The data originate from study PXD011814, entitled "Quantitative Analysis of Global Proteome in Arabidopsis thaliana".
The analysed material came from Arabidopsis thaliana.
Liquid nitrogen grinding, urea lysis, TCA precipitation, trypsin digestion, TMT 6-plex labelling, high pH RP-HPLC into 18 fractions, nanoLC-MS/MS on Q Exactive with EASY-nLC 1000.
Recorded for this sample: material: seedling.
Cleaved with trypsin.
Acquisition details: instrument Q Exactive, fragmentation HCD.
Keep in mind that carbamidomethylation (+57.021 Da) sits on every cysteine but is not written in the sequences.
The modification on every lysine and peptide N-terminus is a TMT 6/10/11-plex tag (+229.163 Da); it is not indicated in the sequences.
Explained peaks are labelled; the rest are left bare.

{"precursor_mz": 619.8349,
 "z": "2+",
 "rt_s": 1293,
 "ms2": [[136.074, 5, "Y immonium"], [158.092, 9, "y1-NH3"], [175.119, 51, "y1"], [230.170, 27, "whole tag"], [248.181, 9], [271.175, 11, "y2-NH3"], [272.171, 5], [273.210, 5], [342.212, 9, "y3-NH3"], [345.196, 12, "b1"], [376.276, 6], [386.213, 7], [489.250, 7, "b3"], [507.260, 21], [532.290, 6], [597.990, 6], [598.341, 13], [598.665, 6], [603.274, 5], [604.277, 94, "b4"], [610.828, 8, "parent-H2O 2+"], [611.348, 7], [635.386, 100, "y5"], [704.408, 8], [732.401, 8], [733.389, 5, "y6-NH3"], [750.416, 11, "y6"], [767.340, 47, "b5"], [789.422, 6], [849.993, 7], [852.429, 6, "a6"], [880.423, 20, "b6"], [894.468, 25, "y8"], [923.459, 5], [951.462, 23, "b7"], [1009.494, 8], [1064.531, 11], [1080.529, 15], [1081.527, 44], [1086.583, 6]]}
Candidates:
  DGSN(+0.98)YIALR - confident, 99%
Mods: deamidation on N4
Monoisotopic mass: 1237.6506 Da
Precursor error: +3.8 ppm
Matched intensity: 69%
Backbone bonds with an ion: 7 of 8
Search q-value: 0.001
From protein: 20 kDa chaperonin, chloroplastic (CPN20, O65282)
Residues: 236-244
Protein's organism: Arabidopsis thaliana
Observed mass: 1237.655 Da